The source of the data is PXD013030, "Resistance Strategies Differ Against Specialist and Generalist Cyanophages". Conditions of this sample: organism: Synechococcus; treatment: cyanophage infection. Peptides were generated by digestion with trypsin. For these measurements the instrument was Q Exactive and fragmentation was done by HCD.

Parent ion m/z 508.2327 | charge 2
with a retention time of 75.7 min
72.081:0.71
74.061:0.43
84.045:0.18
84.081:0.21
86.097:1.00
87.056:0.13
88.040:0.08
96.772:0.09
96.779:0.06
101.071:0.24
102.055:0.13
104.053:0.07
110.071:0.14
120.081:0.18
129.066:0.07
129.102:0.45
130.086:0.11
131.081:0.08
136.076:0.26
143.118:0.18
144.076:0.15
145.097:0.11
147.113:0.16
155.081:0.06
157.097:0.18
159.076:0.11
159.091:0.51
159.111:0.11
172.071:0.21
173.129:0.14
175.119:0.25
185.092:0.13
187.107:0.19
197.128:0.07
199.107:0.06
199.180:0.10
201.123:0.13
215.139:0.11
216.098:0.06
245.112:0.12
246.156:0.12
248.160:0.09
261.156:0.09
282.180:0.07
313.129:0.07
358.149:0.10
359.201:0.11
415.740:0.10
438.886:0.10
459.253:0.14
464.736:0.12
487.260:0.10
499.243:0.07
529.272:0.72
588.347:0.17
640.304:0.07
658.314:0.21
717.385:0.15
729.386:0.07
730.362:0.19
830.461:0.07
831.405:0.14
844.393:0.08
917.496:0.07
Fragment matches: {"529.272": "y5", "159.091": "W immonium", "175.119": "y1", "658.314": "y6", "172.071": "b2", "84.045": "E-18 immonium", "144.076": "a2", "102.055": "E immonium", "87.056": "a1", "246.156": "y2", "358.149": "b3", "844.393": "y7", "640.304": "y6-18"}
Peptide matches: {"(+57.02)-GGWEPGEAR": "fair"}